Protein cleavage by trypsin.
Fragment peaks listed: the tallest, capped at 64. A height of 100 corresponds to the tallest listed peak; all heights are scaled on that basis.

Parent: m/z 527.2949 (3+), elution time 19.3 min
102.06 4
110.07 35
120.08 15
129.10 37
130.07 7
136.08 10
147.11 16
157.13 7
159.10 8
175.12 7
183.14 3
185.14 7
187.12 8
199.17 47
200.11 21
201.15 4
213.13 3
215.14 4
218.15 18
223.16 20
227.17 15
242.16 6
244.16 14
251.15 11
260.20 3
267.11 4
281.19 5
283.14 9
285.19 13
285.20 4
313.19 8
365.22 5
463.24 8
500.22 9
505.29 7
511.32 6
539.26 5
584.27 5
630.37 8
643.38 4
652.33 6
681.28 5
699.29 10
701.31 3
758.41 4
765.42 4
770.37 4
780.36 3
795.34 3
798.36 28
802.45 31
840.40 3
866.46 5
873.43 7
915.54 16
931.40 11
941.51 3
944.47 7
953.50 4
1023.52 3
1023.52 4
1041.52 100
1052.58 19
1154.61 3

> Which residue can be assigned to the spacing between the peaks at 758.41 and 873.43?
The spacing comes out at 115.02. That corresponds to aspartate (D), residue mass 115.03.

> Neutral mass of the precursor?
1578.863 Da, from (m/z − 1.00728) × 3.

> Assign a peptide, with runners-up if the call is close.
LLAGAIPADDGKDVPK 99%

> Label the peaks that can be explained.
313.19 -> y(6)-H2O^2+ | 584.27 -> int PADDGK | 643.38 -> y(6) | 758.41 -> y(7) | 873.43 -> y(8) | 944.47 -> y(9) | 1023.52 -> y(10)-H2O | 1041.52 -> y(10) | 1154.61 -> y(11)

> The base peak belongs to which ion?
m/z 1041.52 is labelled y(10), which refers to the last 10 residues (PADDGKDVPK), charge 1+.

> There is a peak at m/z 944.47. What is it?
m/z 944.47: y(9), the last 9 residues (ADDGKDVPK), charge 1+.

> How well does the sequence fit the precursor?
From the calculated m/z, 527.2945, an error of +0.7 ppm follows.

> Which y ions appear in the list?
y6, y7, y8, y9, y10 and y11.